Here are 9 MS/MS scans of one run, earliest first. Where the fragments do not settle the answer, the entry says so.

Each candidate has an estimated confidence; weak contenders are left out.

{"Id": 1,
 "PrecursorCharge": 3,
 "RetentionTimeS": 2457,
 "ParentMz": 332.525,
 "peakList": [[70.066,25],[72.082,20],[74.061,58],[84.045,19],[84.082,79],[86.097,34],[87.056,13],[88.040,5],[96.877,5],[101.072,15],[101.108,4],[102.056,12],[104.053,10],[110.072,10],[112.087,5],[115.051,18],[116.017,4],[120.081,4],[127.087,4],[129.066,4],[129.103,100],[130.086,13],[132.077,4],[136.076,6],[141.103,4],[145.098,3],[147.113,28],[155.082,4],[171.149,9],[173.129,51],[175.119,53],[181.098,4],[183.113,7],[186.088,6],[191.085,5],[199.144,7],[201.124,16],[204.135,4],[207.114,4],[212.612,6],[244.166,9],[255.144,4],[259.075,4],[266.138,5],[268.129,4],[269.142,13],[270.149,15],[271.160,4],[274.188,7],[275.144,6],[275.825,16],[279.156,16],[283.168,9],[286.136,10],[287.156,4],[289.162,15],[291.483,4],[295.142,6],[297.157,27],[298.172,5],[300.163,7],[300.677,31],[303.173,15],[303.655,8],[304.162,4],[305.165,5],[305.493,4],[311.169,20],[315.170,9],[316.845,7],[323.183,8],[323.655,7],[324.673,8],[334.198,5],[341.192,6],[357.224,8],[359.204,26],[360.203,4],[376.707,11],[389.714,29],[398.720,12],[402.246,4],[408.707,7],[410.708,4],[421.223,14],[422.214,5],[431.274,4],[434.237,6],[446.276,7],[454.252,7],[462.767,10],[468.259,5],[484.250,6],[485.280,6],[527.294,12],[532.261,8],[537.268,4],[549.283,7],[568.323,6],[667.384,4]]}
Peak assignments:
  147.113 y_1 +K
  74.061 y_1^2+
  568.323 y_4 +LH[Carbamidomethyl]N
  667.384 y_5 +V
  334.198 y_5^2+
  398.720 y_6^2+ +E
  462.767 y_7^2+ +K
  129.103 y_1-18
  130.086 y_1-17
  389.714 y_6-18^2+
  454.252 y_7-17^2+
  183.113 b_2-17
  311.169 b_3-18
  359.204 b_6-18^2+
  422.214 int(LH[Carbamidomethyl]N)
  72.082 Imm-V
  84.045 Imm-E-18
  84.082 Imm-K-17
  86.097 Imm-L/I
  87.056 Imm-N
  101.108 Imm-K
  102.056 Imm-E
  110.072 Imm-H
Suggested sequence: AKEVLH[Carbamidomethyl]NK
Confidence in the match: very weak, 35%
Next best: none

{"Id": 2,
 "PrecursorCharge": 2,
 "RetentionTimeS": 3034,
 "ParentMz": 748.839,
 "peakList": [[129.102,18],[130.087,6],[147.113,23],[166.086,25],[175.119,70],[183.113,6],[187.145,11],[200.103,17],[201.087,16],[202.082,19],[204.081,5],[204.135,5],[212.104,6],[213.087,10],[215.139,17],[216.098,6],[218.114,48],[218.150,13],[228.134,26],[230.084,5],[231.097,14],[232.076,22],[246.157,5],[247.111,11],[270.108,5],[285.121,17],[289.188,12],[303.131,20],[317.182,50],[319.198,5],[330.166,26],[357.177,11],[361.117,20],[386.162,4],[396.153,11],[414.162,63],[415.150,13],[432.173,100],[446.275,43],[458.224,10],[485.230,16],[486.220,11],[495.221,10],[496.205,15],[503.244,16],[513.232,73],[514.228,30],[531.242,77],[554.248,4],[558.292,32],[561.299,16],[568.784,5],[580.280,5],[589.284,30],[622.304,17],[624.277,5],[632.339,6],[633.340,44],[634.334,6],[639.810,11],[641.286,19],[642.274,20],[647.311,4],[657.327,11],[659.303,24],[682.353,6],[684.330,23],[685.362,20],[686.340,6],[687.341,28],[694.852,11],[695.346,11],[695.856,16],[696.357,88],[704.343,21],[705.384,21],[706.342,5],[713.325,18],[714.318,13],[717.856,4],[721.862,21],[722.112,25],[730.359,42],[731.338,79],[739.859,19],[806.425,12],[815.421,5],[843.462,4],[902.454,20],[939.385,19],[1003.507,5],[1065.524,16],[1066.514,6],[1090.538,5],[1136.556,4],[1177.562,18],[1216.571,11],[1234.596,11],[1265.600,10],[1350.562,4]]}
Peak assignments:
  147.113 y_1 +K
  218.150 y_2 +A
  289.188 y_3 +A
  558.292 y_6 +PGD
  687.341 y_7 +E
  815.421 y_8 +K
  902.454 y_9 +S
  1065.524 y_10 +Y
  1136.556 y_11 +A
  568.784 y_11^2+
  1265.600 y_12 +E
  713.325 y_13^2+ +C[Carbamidomethyl]
  232.076 b_2 +AC[Carbamidomethyl]
  361.117 b_3 +E
  939.385 b_8
  1350.562 b_13
  129.102 y_1-18
  130.087 y_1-17
  204.081 a_2
Suggested sequence: AC[Carbamidomethyl]EAYSKEPGDAAK
Confidence in the match: strong, 90%
Next best: none
Modified residues: carbamidomethylation on C2
Backbone bonds with an ion: 11 of 13

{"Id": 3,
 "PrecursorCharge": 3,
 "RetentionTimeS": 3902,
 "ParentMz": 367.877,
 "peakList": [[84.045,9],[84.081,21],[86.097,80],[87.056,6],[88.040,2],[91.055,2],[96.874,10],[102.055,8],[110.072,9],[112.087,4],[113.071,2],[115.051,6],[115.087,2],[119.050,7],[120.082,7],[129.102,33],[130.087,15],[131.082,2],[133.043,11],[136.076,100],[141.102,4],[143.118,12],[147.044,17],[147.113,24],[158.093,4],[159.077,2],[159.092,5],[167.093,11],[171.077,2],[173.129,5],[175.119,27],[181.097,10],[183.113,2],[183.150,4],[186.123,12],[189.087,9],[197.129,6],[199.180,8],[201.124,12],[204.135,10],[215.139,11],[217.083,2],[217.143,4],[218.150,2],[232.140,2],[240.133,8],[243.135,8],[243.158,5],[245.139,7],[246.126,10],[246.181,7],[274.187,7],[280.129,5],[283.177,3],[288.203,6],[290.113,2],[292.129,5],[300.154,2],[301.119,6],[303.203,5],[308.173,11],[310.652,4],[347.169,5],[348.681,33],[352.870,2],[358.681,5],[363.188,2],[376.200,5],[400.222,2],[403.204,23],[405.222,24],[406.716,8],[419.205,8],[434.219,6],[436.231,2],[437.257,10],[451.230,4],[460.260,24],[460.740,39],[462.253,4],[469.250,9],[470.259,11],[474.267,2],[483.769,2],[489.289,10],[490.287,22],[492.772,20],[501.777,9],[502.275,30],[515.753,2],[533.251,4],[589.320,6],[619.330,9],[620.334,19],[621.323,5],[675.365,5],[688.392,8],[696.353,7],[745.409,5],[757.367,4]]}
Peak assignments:
  147.113 y_1 +K
  246.181 y_2 +V
  173.129 y_3^2+ +V
  589.320 y_5 +ED
  688.392 y_6 +V
  437.257 y_7^2+ +K[Carbamidomethyl]
  501.777 y_8^2+ +E
  757.367 b_6
  129.102 y_1-18
  130.087 y_1-17
  492.772 y_8-18^2+
  469.250 b_8-18^2+
  201.124 a_2
  84.045 Imm-E-18
  84.081 Imm-K-17
  88.040 Imm-D
  102.055 Imm-E
Suggested sequence: VEK[Carbamidomethyl]VEDVVK
Confidence in the match: very weak, 35%
Next best: none

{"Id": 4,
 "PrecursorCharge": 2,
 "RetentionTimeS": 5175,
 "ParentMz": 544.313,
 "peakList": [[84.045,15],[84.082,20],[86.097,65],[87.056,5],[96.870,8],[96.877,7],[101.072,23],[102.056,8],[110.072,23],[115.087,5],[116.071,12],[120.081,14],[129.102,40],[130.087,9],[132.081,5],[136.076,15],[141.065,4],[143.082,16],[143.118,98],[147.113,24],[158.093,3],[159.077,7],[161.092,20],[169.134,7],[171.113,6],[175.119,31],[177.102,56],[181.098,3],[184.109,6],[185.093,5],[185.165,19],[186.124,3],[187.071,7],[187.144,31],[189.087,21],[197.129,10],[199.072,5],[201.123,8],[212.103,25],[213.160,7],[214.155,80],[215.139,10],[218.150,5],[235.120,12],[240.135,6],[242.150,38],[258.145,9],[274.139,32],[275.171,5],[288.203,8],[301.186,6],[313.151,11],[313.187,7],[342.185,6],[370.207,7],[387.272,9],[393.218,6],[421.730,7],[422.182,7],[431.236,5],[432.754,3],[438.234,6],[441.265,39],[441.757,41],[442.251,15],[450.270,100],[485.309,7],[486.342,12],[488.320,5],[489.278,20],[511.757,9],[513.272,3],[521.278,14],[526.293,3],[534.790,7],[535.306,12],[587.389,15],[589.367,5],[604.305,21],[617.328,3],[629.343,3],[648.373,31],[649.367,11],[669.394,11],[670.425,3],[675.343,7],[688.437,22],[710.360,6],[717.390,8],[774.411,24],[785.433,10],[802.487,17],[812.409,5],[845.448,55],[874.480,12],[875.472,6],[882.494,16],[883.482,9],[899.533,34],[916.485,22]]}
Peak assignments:
  175.119 y_1 +R
  288.203 y_2 +L
  387.272 y_3 +V
  486.342 y_4 +V
  587.389 y_5 +T
  688.437 y_6 +T
  802.487 y_7 +N
  899.533 y_8 +P
  450.270 y_8^2+
  189.087 b_2 +ST
  158.093 y_1-17
  670.425 y_6-18
  441.265 y_8-18^2+
  441.757 y_8-17^2+
  161.092 a_2
  258.145 a_3
  535.306 precursor-18^2+
  313.151 int(TPN)
  86.097 Imm-L/I
  87.056 Imm-N
Suggested sequence: STPNTTVVLR
Confidence in the match: very strong, 99%
Next best: none
Modified residues: none
Backbone bonds with an ion: 8 of 9

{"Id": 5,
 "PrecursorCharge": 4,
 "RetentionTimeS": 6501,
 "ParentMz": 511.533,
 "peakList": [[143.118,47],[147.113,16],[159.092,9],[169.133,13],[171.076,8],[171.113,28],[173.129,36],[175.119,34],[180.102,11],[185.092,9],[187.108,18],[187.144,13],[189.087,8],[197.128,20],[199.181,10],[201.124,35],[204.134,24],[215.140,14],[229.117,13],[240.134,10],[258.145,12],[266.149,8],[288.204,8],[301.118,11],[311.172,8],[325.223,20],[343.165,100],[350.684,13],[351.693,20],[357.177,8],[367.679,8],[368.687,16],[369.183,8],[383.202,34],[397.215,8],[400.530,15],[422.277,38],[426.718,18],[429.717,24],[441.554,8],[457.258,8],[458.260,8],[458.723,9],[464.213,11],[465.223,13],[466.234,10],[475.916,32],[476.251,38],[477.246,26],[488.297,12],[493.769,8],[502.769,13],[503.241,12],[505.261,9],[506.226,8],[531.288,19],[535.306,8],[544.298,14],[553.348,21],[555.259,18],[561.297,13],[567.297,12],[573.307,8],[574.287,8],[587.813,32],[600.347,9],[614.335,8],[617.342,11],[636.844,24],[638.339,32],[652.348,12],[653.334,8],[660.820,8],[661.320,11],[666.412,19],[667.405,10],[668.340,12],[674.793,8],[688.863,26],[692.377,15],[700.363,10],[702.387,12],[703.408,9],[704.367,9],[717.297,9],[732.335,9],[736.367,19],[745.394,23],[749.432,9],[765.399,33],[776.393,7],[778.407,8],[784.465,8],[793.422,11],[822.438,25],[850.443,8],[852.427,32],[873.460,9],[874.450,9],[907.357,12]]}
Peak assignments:
  147.113 y_1 +K
  488.297 y_4 +ANR
  617.342 y_5 +E
  745.394 y_6 +Q
  873.460 y_7 +Q
  493.769 y_8^2+ +L
  544.298 y_9^2+ +T
  587.813 y_10^2+ +S
  638.339 y_11^2+ +T
  688.863 y_12^2+ +T
  573.307 y_15^3+ +PPF
  325.223 b_3 +KPV
  422.277 b_4 +P
  850.443 y_15-18^2+
  749.432 b_7-18
Suggested sequence: KPVPPFTTSTLQQEANRK at M+1
Confidence in the match: very strong, 99%
Next best: none
Modified residues: none
Backbone bonds with an ion: 12 of 17

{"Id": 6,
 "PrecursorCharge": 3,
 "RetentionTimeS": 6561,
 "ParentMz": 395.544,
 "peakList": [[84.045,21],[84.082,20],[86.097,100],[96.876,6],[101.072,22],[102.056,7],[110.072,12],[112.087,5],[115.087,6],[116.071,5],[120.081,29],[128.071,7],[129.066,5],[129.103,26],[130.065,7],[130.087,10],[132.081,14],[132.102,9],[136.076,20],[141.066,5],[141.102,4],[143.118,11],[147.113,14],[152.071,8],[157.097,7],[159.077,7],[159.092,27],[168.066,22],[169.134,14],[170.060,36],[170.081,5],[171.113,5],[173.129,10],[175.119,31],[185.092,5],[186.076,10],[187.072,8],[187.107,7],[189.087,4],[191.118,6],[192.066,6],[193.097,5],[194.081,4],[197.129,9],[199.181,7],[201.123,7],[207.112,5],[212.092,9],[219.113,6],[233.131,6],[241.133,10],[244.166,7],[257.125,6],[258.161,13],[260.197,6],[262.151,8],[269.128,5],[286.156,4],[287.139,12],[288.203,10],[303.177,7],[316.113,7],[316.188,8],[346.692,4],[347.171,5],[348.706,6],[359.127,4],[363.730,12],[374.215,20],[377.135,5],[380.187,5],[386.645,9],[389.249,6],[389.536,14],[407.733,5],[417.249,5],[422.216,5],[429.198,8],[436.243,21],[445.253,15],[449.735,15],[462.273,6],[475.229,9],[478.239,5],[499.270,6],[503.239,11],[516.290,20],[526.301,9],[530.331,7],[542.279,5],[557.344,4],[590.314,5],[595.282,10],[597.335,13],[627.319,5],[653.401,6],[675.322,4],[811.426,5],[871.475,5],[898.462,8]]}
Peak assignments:
  147.113 y_1 +K
  260.197 y_2 +L
  526.301 y_4 +HE
  597.335 y_5 +A
  348.706 y_6^2+ +V
  811.426 y_7 +D
  898.462 y_8 +S
  449.735 y_8^2+
  499.270 y_9^2+ +V
  286.156 b_2 +WV
  129.103 y_1-18
  130.087 y_1-17
  258.161 a_2
  389.536 precursor-17^3+
  84.045 Imm-E-18
  84.082 Imm-K-17
  86.097 Imm-L/I
  102.056 Imm-E
  110.072 Imm-H
  159.092 Imm-W
Suggested sequence: WVSDVAHELK at M+1
Confidence in the match: very strong, 99%
Next best: none
Modified residues: none
Backbone bonds with an ion: 8 of 9

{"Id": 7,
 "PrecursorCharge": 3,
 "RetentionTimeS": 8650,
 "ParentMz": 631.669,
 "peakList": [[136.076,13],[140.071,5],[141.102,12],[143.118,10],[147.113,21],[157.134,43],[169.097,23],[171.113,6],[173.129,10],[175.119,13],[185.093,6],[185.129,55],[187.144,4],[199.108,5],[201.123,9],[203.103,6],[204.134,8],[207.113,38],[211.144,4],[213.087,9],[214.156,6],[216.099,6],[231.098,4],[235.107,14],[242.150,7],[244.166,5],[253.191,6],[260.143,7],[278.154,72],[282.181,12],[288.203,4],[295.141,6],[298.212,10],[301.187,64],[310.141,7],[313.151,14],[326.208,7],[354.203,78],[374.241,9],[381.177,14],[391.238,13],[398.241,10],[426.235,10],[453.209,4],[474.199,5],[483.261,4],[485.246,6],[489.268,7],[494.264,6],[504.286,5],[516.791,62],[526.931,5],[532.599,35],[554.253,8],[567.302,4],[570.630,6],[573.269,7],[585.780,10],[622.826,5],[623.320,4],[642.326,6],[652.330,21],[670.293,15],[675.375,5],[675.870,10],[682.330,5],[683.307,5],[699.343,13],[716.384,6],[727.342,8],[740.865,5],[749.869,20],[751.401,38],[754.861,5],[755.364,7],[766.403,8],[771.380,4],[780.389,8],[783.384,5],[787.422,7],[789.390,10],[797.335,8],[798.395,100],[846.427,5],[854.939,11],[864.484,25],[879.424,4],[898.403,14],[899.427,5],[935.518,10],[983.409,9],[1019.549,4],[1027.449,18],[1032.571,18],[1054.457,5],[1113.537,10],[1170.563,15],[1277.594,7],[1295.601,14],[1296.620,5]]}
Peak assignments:
  204.134 y_1 +K[Carbamidomethyl]
  301.187 y_2 +P
  489.268 y_4 +ST
  879.424 y_7 +DFQ
  1113.537 y_9 +PH
  1170.563 y_10 +G
  585.780 y_10^2+
  642.326 y_11^2+ +I
  699.343 y_12^2+ +N
  749.869 y_13^2+ +T
  798.395 y_14^2+ +P
  532.599 y_14^3+
  854.939 y_15^2+ +I
  185.129 b_2 +AL
  298.212 b_3 +I
  740.865 y_13-18^2+
  789.390 y_14-18^2+
  846.427 y_15-17^2+
  157.134 a_2
  295.141 int(PTN-18)
  313.151 int(PTN)
  426.235 int(IPTN)
Suggested sequence: ALIPTNIGPHDFQSTPK[Carbamidomethyl]
Confidence in the match: moderate, 70%
Next best: none

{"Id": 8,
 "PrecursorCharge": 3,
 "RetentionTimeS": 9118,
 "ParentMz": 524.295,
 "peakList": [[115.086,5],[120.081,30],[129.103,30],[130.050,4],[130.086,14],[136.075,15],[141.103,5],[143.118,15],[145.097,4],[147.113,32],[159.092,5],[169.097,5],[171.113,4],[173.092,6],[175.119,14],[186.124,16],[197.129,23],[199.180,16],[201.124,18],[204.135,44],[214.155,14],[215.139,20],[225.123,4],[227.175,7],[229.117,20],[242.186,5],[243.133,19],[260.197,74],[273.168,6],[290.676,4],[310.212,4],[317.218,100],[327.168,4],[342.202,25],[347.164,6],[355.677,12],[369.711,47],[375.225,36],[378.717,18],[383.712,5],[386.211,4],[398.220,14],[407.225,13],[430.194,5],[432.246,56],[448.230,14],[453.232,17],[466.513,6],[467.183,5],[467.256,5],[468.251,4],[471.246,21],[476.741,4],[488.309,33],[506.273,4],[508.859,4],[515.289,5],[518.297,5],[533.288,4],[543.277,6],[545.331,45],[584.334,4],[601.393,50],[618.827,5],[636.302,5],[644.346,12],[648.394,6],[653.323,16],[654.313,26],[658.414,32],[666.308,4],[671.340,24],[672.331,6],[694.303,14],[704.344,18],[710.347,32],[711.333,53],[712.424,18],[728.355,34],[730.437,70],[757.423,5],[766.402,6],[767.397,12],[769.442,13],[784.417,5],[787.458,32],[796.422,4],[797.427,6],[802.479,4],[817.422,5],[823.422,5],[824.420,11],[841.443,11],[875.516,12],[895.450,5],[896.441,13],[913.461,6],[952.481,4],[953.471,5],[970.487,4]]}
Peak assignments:
  147.113 y_1 +K
  260.197 y_2 +L
  375.225 y_3 +D
  488.309 y_4 +I
  601.393 y_5 +L
  730.437 y_6 +E
  671.340 b_5
  728.355 b_6 +G
  841.443 b_7 +I
  970.487 b_8 +E
  129.103 y_1-18
  130.086 y_1-17
  242.186 y_2-18
  712.424 y_6-18
  225.123 b_2-17
  468.251 b_4-17
  653.323 b_5-18
  654.313 b_5-17
  327.168 b_5-18^2+
  710.347 b_6-18
  711.333 b_6-17
  355.677 b_6-18^2+
  824.420 b_7-17
  952.481 b_8-18
  476.741 b_8-18^2+
  533.288 b_9-18^2+
  214.155 a_2
  518.297 precursor-18^3+
  342.202 int(LID)
  430.194 int(KDE[Carbamidomethyl])
  471.246 int(ELID)
  543.277 int(IKDE[Carbamidomethyl])
Suggested sequence: QIKDE[Carbamidomethyl]GIELIDLK
Confidence in the match: weak, 45%
Next best: QIK[Carbamidomethyl]DEGIELIDLK (very weak, 20%); QIKD[Carbamidomethyl]EGIELIDLK (very weak, 5%)
Positional isomers that this scan does not fully resolve.

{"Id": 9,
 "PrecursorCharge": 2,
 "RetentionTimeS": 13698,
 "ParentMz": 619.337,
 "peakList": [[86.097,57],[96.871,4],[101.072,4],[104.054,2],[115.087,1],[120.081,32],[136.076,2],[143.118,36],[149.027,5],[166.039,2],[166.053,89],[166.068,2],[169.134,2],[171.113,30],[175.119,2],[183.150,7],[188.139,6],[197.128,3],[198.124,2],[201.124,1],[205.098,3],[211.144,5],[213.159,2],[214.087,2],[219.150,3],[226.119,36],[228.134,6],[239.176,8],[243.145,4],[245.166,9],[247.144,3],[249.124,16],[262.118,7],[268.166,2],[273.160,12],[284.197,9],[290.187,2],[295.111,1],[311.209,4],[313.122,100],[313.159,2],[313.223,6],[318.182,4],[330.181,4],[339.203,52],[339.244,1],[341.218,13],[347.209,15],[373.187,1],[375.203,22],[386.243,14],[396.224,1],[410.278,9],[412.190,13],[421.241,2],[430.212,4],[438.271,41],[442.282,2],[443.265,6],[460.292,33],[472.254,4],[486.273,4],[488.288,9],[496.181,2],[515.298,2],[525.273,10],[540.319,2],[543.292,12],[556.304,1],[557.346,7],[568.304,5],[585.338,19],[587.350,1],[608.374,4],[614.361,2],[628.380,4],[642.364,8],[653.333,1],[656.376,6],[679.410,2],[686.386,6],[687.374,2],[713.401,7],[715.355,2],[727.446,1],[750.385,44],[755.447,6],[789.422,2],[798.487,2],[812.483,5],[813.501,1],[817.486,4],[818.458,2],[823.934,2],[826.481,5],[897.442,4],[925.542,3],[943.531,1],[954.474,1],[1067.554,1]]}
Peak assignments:
  166.053 y_1 +M[Oxidation]
  313.122 y_2 +F
  412.190 y_3 +V
  525.273 y_4 +I
  653.333 y_5 +Q
  750.385 y_6 +P
  954.474 y_8 +GF
  1067.554 y_9 +L
  171.113 b_2 +GI
  284.197 b_3 +L
  341.218 b_4 +G
  488.288 b_5 +F
  585.338 b_6 +P
  713.401 b_7 +Q
  826.481 b_8 +I
  925.542 b_9 +V
  249.124 y_2-64
  295.111 y_2-18
  686.386 y_6-64
  143.118 a_2
  313.223 a_4
  460.292 a_5
  557.346 a_6
  798.487 a_8
  198.124 int(PQ-28)
  205.098 int(GF)
  213.159 int(IV)
  219.150 int(VF-28)
  226.119 int(PQ)
  247.144 int(VF)
  318.182 int(LGF)
  339.203 int(PQI)
  373.187 int(FPQ)
  430.212 int(GFPQ)
  438.271 int(PQIV)
  486.273 int(FPQI)
  86.097 Imm-L/I
  101.072 Imm-Q
  104.054 Imm-M
  120.081 Imm-F
Suggested sequence: GILGFPQIVFM[Oxidation]
Confidence in the match: very strong, 99%
Next best: none
Modified residues: oxidation on M11
Backbone bonds with an ion: 9 of 10

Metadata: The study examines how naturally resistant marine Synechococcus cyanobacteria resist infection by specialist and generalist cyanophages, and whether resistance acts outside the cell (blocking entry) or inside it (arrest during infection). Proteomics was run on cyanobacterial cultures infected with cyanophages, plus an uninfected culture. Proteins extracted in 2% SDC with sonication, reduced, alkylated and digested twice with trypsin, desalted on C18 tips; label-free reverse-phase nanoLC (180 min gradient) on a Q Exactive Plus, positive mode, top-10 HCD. The sample: organism: Synechococcus; treatment: cyanophage infection. Proteins were subjected to digestion with trypsin. The method of fragmentation was HCD.